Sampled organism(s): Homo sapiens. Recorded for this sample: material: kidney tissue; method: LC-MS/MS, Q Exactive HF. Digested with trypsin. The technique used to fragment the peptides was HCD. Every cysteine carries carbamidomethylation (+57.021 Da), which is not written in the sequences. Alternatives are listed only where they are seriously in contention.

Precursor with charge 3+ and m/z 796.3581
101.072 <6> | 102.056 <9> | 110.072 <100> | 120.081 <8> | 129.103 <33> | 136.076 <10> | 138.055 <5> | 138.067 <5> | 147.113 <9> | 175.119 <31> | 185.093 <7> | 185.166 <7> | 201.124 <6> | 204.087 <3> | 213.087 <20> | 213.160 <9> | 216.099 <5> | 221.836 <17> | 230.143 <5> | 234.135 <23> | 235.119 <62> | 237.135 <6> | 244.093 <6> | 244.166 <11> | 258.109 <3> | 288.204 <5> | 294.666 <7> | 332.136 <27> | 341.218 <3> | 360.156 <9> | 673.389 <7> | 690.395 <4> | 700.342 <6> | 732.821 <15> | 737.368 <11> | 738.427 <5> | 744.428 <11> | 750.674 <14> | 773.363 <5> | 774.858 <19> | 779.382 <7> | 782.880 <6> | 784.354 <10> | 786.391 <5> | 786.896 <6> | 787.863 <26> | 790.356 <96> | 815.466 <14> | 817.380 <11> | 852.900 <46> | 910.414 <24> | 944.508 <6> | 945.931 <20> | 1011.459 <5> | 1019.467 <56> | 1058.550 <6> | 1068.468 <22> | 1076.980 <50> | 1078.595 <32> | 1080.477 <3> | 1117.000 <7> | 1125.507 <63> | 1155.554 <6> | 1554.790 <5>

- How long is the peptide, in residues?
  A total of 20 residues.

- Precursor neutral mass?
  2386.052 Da, obtained as 3 × (m/z − 1.00728).

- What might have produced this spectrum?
  HPDFADACGLMNNNIEEQRR
How sure: secure
Also possible: none

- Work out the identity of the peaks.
  175.119  y1 +R
230.143  y3²⁺ +QR
294.666  y4²⁺ +E
737.368  y12²⁺
817.380  y13²⁺ +C
852.900  y14²⁺ +A
910.414  y15²⁺ +D
945.931  y16²⁺ +A
1019.467  y17²⁺ +F
1076.980  y18²⁺ +D
1125.507  y19²⁺ +P
750.674  y19³⁺
235.119  b2 +HP
700.342  y5-NH3
1155.554  y9-NH3
1068.468  y18-NH3²⁺
1117.000  y19-NH3²⁺
332.136  b3-H2O
790.356  precursor-H2O³⁺
185.093  internal PD-CO
213.087  internal PD
258.109  internal EQ
360.156  internal PDF
101.072  immonium Q
102.056  immonium E
110.072  immonium H
120.081  immonium F